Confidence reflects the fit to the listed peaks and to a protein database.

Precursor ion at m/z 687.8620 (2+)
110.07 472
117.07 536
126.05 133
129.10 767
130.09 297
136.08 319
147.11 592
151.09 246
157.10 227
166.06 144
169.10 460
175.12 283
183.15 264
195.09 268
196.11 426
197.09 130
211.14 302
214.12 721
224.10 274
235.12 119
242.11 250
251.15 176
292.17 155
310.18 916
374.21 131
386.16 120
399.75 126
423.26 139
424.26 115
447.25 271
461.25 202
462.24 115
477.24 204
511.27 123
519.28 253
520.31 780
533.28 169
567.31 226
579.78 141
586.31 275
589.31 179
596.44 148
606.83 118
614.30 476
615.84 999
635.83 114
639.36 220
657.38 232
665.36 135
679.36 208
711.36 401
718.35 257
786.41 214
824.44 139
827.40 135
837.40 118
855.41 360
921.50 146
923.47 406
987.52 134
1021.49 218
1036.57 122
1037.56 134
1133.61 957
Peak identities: 615.84 (y10 2+), 1133.61 (y9), 310.18 (y2), 520.31 (y4), 129.10 (y1-H2O), 214.12 (a2), 147.11 (y1), 117.07 (a1), 614.30 (internal PLHEH), 110.07 (immonium H), 923.47 (y7), 711.36 (internal PPLHEH), 855.41 (b7), 136.08 (immonium Y), 211.14 (internal PL), 130.09 (y1-NH3), 224.10 (b2-H2O), 183.15 (internal PL-CO), 718.35 (b6), 242.11 (b2), 657.38 (y5), 567.31 (y9 2+), 786.41 (y6), 679.36 (parent-NH3 2+), 589.31 (b5), 251.15 (internal LH), 533.28 (b9 2+), 292.17 (y2-H2O), 423.26 (y3), 374.21 (internal PLY), 1036.57 (y8), 235.12 (internal HP), 606.83 (y10-H2O 2+), 837.40 (b7-H2O), 462.24 (y7 2+)
Putative IDs: {"(cam)-SPPLHEHPLYK": "probable, 90%"}
Formula: C64H95N17O17 | Theoretical neutral mass: 1373.7092 Da | Intensity explained: 69% | Bonds covered: 10 of 10 | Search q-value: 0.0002 | From protein: Large ribosomal subunit protein mL37 (MRPL37, Q9BZE1) | Precursor neutral mass: 1373.709 Da

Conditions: The sample was sourced from Homo sapiens. Sample conditions: strain: HEK293T; material: cells; treatment: paclitaxel (mitotic arrest); time: mitosis; medium: DMEM with 10% fetal bovine serum; extract: anti-FLAG immunoprecipitation, in-gel digest. Peptides were generated by digestion with trypsin. Data were collected with HCD fragmentation on Q Exactive HF.